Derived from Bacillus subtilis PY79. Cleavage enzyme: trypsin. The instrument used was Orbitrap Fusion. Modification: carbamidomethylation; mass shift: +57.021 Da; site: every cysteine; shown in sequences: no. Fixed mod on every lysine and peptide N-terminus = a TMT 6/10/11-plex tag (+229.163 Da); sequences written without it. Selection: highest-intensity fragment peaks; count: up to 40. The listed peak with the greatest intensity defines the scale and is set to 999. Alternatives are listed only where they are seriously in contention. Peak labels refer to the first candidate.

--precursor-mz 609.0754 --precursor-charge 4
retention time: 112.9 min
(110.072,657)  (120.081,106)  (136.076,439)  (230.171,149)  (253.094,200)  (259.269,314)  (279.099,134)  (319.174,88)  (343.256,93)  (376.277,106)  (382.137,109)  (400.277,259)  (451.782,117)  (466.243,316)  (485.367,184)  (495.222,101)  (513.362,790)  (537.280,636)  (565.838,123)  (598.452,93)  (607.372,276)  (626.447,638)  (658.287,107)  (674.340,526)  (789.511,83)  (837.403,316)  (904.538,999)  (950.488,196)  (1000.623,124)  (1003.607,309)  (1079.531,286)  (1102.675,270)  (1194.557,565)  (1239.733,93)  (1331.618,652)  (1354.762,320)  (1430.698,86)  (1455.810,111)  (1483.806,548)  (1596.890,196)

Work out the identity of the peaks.
y3 +SGR 319.174 | y4 +F 466.243 | y5 +A 537.280 | y6 +H 674.340 | y7 +Y 837.403 | y8 +L 950.488 | y9 +E 1079.531 | y10 +D 1194.557 | y11 +H 1331.618 | y12 +V 1430.698 | b1 +I 343.256 | b2 +G 400.277 | b3 +L 513.362 | b4 +I 626.447 | b5 +Y 789.511 | b6 +D 904.538 | b7 +V 1003.607 | b8 +V 1102.675 | b9 +H 1239.733 | b10 +D 1354.762 | b11 +E 1483.806 | b12 +L 1596.890 | a3 485.367 | a4 598.452 | a11 1455.810 | int HD 253.094 | int YD 279.099 | int HDE 382.137 | int HDEL 495.222 | immonium H 110.072 | immonium F 120.081 | immonium Y 136.076 | whole tag 230.171

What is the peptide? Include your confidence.
IGLIYDVVHDELYHAFSGR (near certain, 99%)